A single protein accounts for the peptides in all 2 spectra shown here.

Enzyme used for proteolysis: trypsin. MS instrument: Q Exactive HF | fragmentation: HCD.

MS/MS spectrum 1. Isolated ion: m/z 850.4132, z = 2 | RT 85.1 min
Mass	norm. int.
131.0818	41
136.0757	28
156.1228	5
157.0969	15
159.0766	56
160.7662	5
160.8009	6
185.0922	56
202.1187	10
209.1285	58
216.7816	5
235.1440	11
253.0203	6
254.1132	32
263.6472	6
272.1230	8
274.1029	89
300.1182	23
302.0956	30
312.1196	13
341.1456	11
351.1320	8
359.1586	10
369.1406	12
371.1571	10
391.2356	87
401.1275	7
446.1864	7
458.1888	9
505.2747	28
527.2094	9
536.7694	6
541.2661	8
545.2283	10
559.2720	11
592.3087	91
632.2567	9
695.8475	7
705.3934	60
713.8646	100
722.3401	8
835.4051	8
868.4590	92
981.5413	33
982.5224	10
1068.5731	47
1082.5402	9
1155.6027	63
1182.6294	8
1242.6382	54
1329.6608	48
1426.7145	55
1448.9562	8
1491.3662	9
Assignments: a2 (131.0818) | Imm-Y (136.0757) | internal PS-CO (157.0969) | b2 (159.0766) | internal PS (185.0922) | internal PSS-H2O (254.1132) | internal PSS (272.1230) | b3 (274.1029) | internal DPS (300.1182) | internal PSSS (359.1586) | b4 (371.1571) | y3 (391.2356) | internal PSSSS (446.1864) | b5 (458.1888) | y4 (505.2747) | b6-H2O (527.2094) | b6 (545.2283) | internal PSSSSL (559.2720) | y5 (592.3087) | b7 (632.2567) | y6 (705.3934) | y13(2+) (713.8646) | y7 (868.4590) | y8 (981.5413) | y9 (1068.5731) | y10 (1155.6027) | y11 (1242.6382) | y12 (1329.6608) | y13 (1426.7145)
Proposed peptides:
#1 SADPSSSSLYISNPFK (99%)

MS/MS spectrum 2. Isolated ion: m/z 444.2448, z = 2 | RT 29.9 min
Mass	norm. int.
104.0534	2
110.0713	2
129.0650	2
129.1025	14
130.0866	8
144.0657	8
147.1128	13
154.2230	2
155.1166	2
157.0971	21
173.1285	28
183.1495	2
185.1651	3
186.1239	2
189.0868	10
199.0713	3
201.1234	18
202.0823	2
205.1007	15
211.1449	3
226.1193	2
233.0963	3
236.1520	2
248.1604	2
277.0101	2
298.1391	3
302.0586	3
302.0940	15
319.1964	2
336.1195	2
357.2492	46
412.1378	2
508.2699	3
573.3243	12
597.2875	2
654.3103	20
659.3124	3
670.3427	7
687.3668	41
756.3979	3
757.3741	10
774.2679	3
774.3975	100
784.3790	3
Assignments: y1-H2O (129.1025) | y1-NH3 (130.0866) | y1 (147.1128) | a2 (173.1285) | internal PL-CO (183.1495) | b2 (201.1234) | internal SN (202.0823) | internal PL (211.1449) | b3-NH3 (298.1391) | y3 (357.2492) | y5 (573.3243) | y6-NH3 (670.3427) | y6 (687.3668) | y7-NH3 (757.3741) | y7 (774.3975)
Proposed peptides:
#1 ISNSEPLK (99%)

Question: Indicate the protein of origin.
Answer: Protease HtpX homolog (htpX, A0A3Q8C8U4, Liquorilactobacillus hordei).

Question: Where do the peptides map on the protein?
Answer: ISNSEPLK (247-254), SADPSSSSLYISNPFK (255-270).

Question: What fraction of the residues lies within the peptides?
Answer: covered=24; length=294 residues; coverage=8%